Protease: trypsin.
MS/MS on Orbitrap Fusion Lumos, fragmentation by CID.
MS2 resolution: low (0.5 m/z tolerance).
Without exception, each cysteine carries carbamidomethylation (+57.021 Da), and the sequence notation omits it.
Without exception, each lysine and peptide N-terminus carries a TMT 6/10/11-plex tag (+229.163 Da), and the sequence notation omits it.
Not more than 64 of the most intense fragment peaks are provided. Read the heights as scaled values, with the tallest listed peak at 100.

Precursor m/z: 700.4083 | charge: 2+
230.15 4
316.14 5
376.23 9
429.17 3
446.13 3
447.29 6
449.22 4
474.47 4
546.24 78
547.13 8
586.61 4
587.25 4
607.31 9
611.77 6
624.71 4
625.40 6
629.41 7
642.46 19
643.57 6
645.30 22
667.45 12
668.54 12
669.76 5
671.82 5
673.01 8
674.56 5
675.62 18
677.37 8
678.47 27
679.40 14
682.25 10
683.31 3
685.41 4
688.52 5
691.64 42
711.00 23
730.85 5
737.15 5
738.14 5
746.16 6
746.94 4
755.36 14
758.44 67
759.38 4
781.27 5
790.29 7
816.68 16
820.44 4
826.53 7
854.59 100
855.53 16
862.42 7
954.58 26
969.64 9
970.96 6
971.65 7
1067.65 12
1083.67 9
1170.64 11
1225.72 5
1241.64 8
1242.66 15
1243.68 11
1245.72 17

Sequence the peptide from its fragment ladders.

In neutral form, the 2+ precursor at m/z 700.4083 has a mass of 1398.802 Da.

The y ladder begins at 19.018 (water plus a proton) and is read from the C-terminus:
y? 642.46: +623.44 = a gap, left open
y? 755.36: +112.90 = L/I
y? 854.59: +99.23 = V
y? 969.64: +115.05 = D
y? 1083.67: +114.03 = N
Subtract the last y ion from the whole peptide (MH+): 316.14 = S with the terminal +229.16

With a proton (1.007) as the starting point, the b ladder from the N-terminus reads:
b? 546.24: +545.23 = perhaps C(+57.02) + R, after taking off the terminal +229.16 (order unknown)
b? 645.30: +99.06 = V
b? 758.44: +113.14 = L/I
b? 855.53: +97.09 = P
b? 954.58: +99.05 = V
b? 1067.65: +113.07 = L/I
b? 1225.72: +158.07 = perhaps A + S, or G + T (order unknown)
MH+ minus water minus the last b ion: 156.08 = R

Partial sequence: SNDVLPVL[gap 158.07]R. L is written for L/I.

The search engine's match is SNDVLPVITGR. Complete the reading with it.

158.07: TG, 158.069 by calculation
Its calculated mass is 1398.803 Da, and the precursor gives 1398.802.

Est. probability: 99%
Annotated peaks: {"y6": 642.46, "y7": 755.36, "y8": 854.59, "y9": 969.64, "y10": 1083.67, "b3": 546.24, "b4": 645.30, "b5": 758.44, "b6": 855.53, "b7": 954.58, "b8": 1067.65, "b10": 1225.72, "y3-NH3": 316.14, "y6-NH3": 625.40, "parent-H2O++": 691.64, "b3 M+1": 547.13, "y6 M+1": 643.57, "b5 M+1": 759.38}